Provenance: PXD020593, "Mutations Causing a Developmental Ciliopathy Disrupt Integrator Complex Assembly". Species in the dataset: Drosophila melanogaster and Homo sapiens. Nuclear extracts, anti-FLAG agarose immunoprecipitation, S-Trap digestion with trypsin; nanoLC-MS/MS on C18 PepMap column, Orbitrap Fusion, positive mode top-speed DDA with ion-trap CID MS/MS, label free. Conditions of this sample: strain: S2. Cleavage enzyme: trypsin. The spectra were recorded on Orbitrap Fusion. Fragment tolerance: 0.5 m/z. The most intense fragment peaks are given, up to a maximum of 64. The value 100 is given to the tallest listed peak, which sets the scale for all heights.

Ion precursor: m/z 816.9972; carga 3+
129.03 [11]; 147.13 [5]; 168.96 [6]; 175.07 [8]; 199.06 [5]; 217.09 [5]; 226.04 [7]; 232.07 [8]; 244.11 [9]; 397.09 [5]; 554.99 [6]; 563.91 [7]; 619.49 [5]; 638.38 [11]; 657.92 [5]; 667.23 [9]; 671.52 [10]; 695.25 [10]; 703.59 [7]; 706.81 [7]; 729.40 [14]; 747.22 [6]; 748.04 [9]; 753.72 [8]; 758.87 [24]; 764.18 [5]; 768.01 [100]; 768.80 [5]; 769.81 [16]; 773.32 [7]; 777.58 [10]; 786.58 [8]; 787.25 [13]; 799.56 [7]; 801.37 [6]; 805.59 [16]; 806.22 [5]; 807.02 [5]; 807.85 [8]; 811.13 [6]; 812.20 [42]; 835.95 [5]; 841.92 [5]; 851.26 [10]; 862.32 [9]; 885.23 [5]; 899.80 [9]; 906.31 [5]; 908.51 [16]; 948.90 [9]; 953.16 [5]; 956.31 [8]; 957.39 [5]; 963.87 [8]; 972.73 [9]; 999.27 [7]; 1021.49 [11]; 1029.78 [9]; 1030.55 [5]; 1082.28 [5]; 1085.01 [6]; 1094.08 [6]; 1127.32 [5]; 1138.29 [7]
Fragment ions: {"a(2)": 147.13, "y(2)": 232.07, "b(3)-H2O": 244.11, "y(12)^2": 671.52, "y(13)^2 or y(6)-H2O": 729.40, "y(6)": 747.22, "b(7)": 748.04, "y(14)^2": 787.25, "y(15)^2": 851.26, "y(7)": 862.32, "y(16)-NH3^2 or y(16)-H2O^2": 899.80, "y(16)^2": 908.51, "y(17)^2": 972.73, "y(8)": 999.27, "y(18)^2": 1029.78}
Best hit: SSSENENEDDSQGAHDVETWGR (prob. 99%)
Modified residues: none; Theoretical neutral mass: 2447.9698 Da; From protein: ATP-dependent RNA helicase abstrakt (abs, Q9V3C0); Location: 56-77; Observed mass: 2447.970 Da; Residues whose order the peaks leave open: S1-E4, S11-A14, V17-W20, G21-R22